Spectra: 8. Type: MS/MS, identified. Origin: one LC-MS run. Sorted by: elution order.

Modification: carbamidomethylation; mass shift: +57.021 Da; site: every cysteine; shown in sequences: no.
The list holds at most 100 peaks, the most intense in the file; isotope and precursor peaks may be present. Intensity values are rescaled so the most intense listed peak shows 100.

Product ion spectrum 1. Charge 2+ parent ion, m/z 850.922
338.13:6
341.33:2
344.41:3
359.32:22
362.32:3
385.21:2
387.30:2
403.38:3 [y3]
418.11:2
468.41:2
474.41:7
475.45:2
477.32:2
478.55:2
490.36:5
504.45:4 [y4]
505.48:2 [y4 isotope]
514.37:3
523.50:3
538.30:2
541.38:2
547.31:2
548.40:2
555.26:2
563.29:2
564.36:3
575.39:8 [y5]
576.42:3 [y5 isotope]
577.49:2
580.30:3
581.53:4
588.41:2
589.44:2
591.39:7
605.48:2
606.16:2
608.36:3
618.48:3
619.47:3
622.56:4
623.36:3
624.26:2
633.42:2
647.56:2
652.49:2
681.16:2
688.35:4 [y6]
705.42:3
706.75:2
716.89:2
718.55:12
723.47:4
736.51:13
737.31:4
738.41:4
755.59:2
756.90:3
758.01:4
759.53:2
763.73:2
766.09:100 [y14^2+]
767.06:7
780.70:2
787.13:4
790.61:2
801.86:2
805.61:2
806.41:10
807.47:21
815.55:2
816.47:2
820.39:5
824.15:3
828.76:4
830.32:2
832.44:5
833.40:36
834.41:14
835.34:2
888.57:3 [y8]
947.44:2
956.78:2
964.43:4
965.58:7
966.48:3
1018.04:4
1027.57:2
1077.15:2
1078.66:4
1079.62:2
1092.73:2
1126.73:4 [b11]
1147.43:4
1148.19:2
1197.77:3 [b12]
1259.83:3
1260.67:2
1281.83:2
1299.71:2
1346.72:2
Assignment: VAPSSNQEEALATVER
Certainty: high, 99%
Modified residues: none; Formula: C70H117N21O28

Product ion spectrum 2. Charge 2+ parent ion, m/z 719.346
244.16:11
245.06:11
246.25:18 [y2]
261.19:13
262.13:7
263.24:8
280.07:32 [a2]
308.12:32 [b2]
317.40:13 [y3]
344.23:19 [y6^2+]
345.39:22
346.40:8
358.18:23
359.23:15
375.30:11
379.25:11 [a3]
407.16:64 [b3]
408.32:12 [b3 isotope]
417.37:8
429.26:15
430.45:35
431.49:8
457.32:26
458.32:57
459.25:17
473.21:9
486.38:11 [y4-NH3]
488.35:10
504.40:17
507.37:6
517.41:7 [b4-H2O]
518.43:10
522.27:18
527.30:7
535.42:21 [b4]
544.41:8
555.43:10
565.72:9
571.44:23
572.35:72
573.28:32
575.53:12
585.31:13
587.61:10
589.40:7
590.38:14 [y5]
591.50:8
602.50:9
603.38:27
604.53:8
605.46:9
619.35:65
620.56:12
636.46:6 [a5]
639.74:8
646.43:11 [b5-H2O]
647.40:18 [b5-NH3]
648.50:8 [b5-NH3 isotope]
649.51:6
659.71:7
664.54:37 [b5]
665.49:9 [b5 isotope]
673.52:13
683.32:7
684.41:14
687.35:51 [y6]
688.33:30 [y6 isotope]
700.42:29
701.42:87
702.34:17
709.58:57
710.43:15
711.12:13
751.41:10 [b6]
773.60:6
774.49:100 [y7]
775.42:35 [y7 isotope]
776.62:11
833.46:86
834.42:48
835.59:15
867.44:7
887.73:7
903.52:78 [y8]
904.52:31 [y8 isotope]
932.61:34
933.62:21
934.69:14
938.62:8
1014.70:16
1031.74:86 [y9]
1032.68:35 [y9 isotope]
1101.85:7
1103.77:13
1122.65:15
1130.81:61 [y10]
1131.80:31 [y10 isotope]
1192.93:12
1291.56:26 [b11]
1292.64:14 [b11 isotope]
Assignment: CFVQESPSWAVK
Certainty: high, 99%
Modified residues: only the fixed ones; Formula: C65H96N16O19S

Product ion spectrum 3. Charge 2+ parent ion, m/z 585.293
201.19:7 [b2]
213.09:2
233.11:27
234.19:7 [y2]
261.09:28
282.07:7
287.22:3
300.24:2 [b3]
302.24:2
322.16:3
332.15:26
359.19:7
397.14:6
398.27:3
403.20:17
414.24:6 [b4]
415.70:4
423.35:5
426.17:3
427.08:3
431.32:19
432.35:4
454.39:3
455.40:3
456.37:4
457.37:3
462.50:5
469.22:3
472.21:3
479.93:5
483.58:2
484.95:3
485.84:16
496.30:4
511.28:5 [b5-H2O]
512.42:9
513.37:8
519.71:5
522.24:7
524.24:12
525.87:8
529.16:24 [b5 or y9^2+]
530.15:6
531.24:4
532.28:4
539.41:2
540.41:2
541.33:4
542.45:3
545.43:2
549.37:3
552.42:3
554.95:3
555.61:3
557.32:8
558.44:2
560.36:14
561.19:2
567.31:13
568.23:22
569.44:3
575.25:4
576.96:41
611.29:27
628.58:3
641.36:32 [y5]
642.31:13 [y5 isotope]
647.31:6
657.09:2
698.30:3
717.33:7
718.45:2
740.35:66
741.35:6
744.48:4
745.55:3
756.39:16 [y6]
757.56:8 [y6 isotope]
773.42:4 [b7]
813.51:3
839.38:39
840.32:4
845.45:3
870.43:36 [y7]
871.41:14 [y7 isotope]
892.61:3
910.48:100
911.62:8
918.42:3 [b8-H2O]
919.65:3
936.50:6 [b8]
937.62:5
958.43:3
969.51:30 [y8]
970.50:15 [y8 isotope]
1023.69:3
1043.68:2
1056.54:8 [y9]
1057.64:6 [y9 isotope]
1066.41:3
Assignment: LSVNDPFYSK
Certainty: high, 99%
Modified residues: none; Formula: C54H80N12O17

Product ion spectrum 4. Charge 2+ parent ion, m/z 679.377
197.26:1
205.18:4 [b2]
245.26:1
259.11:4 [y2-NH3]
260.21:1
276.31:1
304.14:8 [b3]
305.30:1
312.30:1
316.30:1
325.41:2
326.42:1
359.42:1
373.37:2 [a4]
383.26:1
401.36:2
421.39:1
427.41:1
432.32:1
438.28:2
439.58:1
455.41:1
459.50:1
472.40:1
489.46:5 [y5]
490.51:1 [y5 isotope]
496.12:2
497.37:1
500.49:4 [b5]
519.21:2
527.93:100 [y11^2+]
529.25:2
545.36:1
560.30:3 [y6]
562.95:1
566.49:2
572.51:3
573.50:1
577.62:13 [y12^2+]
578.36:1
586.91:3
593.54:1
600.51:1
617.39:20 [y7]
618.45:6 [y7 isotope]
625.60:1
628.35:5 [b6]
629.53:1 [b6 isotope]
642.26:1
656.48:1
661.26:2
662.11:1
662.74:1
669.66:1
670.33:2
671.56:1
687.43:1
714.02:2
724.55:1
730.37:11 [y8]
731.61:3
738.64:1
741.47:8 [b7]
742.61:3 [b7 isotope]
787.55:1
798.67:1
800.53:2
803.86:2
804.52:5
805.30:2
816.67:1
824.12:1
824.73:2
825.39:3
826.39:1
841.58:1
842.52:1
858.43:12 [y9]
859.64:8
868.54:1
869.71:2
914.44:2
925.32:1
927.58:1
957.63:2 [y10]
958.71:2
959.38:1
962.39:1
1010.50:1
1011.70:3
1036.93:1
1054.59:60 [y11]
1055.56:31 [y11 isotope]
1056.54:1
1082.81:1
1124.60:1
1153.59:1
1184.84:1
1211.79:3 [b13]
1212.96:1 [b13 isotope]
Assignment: FGVPVQIGAGGVEK
Certainty: high, 99%
Modified residues: none; Formula: C62H100N16O18

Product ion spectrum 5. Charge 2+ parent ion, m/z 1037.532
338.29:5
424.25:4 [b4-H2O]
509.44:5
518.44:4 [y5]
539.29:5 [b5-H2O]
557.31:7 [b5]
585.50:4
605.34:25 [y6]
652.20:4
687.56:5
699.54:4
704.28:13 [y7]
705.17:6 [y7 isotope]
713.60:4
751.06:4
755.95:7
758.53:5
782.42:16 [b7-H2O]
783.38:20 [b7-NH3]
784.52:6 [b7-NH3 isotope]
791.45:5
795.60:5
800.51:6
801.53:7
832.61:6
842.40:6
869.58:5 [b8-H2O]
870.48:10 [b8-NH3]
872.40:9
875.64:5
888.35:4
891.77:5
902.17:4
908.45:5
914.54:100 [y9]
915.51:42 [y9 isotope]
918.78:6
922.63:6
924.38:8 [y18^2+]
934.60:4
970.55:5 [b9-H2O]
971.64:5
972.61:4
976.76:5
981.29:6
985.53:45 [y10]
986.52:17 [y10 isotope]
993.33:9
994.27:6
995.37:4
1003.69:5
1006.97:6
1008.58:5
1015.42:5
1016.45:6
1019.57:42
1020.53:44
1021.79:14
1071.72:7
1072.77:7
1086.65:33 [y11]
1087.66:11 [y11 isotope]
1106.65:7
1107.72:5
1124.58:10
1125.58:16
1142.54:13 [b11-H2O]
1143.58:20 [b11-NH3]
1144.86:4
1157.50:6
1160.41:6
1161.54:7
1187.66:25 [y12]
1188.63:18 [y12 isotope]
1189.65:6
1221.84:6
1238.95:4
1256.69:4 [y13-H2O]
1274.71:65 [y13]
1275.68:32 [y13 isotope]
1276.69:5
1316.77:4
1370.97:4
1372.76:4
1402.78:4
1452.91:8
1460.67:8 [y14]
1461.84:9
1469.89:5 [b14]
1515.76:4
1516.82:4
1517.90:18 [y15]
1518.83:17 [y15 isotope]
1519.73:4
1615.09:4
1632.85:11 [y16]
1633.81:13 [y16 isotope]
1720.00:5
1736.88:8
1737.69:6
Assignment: LNTLDGWSTTAPIVSENGAK
Certainty: high, 99%
Modified residues: none; Formula: C90H144N24O32

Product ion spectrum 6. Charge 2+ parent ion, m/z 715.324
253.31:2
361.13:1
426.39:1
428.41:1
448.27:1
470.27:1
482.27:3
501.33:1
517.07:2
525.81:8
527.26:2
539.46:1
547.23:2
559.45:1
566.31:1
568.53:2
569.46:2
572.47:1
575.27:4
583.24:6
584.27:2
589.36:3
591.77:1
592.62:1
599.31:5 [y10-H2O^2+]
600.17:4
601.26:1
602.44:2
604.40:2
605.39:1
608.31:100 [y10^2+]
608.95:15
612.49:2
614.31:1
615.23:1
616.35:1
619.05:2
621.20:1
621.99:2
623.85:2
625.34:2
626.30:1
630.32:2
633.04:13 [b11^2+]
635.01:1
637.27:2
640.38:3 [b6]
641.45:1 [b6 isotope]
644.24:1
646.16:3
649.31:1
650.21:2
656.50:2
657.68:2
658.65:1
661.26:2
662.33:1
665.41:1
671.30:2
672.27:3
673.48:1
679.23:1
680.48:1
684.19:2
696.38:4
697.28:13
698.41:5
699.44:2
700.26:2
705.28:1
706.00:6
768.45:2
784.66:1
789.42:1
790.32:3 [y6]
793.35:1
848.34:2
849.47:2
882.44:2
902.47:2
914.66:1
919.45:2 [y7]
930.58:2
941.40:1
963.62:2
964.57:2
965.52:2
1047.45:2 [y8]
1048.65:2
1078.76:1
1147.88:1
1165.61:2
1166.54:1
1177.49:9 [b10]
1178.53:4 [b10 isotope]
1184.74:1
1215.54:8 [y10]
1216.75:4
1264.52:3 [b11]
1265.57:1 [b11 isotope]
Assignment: DVPAQEWDHVSF
Certainty: high, 99%
Modified residues: none; Formula: C65H88N16O21

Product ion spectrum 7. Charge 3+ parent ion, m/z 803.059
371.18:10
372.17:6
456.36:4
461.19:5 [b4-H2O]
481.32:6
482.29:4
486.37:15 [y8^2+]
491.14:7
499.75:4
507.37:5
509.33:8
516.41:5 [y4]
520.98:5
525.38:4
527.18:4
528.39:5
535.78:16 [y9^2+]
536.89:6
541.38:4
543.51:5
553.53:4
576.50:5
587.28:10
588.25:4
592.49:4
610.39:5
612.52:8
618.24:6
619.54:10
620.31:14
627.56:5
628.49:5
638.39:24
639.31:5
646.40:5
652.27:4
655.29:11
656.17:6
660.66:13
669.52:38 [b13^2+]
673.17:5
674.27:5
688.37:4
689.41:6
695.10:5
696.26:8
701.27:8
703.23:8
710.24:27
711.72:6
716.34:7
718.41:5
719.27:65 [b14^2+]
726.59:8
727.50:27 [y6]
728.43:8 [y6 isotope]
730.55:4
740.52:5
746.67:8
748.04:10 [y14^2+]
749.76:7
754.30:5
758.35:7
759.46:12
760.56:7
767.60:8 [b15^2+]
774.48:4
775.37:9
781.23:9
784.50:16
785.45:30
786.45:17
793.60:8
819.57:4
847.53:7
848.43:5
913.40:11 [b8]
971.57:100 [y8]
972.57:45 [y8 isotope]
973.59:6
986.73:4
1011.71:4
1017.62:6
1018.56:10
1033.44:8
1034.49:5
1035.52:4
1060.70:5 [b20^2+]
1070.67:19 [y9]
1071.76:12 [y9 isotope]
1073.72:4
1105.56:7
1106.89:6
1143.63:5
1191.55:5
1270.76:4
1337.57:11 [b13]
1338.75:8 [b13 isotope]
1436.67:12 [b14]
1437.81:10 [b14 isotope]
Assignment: DHPEATFDPGNGVVPFPNDLLR
Certainty: fairly high, 90%
Modified residues: none; Formula: C108H159N29O34

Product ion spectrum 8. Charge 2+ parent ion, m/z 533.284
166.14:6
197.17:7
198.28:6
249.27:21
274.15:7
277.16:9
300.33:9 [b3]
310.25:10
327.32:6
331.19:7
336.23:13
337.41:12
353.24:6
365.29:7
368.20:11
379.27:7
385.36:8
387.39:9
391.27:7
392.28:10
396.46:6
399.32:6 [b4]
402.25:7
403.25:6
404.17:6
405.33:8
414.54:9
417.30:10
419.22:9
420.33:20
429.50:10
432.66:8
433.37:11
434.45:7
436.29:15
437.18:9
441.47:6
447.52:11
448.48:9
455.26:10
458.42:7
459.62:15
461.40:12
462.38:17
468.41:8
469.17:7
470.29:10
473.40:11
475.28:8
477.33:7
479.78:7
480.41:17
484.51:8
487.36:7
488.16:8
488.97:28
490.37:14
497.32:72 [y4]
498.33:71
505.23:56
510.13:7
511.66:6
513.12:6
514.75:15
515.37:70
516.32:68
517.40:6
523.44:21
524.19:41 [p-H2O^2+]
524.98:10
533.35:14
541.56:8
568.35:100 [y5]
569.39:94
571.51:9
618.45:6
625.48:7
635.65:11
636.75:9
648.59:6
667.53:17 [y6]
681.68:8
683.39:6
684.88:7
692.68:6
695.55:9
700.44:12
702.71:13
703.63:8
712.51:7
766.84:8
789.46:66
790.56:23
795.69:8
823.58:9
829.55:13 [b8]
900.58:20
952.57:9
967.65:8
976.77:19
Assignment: EGLVVAPYFA
Certainty: high, 99%
Modified residues: none; Formula: C52H76N10O14

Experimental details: Sampled organism(s): Myxococcus xanthus DK 1622. Proteomics of Myxococcus xanthus colony boundaries formed between wild-type DK1622 and the incompatible immunity mutant ΔMXAN_0049 on agar plates. Cells from the boundary zone are compared with cells from non-boundary interaction zones (DK1622 against DK1622 and ΔMXAN_0049 against ΔMXAN_0049), with three biological replicates each. Protease for the digest: trypsin. MS instrument: LTQ Orbitrap Velos | fragmentation: CID. Expect fragment mass errors of up to 0.5 m/z.